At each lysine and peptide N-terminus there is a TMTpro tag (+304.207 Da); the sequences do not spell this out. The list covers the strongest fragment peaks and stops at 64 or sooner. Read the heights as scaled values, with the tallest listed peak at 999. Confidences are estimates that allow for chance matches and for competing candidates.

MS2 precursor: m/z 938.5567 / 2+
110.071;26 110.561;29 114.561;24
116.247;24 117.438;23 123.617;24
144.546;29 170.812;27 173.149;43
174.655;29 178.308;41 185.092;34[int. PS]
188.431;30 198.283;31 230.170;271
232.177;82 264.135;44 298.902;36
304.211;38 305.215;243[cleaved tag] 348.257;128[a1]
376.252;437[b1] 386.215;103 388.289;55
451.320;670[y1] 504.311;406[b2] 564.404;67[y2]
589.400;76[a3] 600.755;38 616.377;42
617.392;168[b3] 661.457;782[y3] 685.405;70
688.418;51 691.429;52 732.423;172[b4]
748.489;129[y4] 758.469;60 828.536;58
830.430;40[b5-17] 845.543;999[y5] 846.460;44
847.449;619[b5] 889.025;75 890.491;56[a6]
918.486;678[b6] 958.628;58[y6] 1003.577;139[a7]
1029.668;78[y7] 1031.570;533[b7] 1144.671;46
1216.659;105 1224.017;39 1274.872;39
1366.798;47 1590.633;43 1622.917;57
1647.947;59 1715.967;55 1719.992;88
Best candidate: AQLDDALPSPLK (confidence 0.99)
Molecular formula: C72[13C]14H144N16[15N]4O25
Precursor error: +1.4 ppm
Protein match: Nesprin-2 (Syne2, Q6ZWQ0)
Protein positions: 384-395
Organism: Mus musculus

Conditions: The biological source of the sample is Mus musculus. The sample: strain: C57BL/6J; genotype: wild type; mixed in run: ages 6, 15, 24 and 30 months. Protein cleavage by trypsin. MS/MS acquired on Orbitrap Fusion Lumos.